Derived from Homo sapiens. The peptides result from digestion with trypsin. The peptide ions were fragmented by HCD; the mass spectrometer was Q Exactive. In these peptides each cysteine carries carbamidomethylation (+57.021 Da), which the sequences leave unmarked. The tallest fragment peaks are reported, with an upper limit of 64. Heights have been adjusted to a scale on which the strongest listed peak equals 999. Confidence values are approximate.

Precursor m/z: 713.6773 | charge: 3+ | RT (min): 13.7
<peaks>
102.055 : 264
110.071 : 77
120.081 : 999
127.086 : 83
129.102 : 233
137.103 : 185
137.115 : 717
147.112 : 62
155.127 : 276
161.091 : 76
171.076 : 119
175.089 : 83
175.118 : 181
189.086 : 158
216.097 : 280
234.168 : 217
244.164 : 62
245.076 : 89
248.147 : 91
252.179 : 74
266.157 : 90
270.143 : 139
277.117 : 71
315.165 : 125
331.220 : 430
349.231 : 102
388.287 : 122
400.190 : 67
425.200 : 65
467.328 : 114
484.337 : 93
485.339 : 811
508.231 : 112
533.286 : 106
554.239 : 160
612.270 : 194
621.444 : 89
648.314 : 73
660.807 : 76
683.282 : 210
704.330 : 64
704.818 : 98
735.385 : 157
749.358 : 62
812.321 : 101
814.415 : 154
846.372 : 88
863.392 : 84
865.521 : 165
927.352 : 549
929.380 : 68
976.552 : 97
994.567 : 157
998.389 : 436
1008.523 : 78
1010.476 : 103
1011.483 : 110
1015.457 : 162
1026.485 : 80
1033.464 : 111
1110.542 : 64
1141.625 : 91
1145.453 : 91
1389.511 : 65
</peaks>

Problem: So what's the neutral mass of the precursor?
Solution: Neutral mass: 2138.010 Da; formula: (m/z − 1.00728) × 3.

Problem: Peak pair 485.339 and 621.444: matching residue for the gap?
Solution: The difference is 136.105, which corresponds to lysine (K) with a heavy SILAC label, residue mass 136.109.

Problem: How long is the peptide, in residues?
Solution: Number of residues: 17.

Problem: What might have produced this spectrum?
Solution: R(+10.01)EEEEEDAFEDEK(+8.01)PPK(+8.01)K(+8.01) (99%)

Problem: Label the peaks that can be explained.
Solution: 155.127: y1, 388.287: y3, 485.339: y4, 621.444: y5, 865.521: y7, 994.567: y8, 1141.625: y9, 425.200: b3, 554.239: b4, 683.282: b5, 812.321: b6, 927.352: b7, 998.389: b8, 1145.453: b9, 1389.511: b11, 137.115: y1-H2O, 467.328: y4-H2O, 976.552: y8-H2O, 234.168: int(K(+8.01)P), 245.076: int(ED), 248.147: int(EK(+8.01)-H2O), 266.157: int(EK(+8.01)), 277.117: int(FE), 331.220: int(K(+8.01)PP), 102.055: imm E, 120.081: imm F

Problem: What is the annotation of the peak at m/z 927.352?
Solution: The ion b7 gives the peak at m/z 927.352; it corresponds to the first 7 residues (REEEEED), charge 1+.

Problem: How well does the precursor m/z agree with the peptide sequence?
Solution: The calculated value is m/z 713.6775, and the resulting error is -0.2 ppm.

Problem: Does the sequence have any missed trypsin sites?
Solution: No missed sites.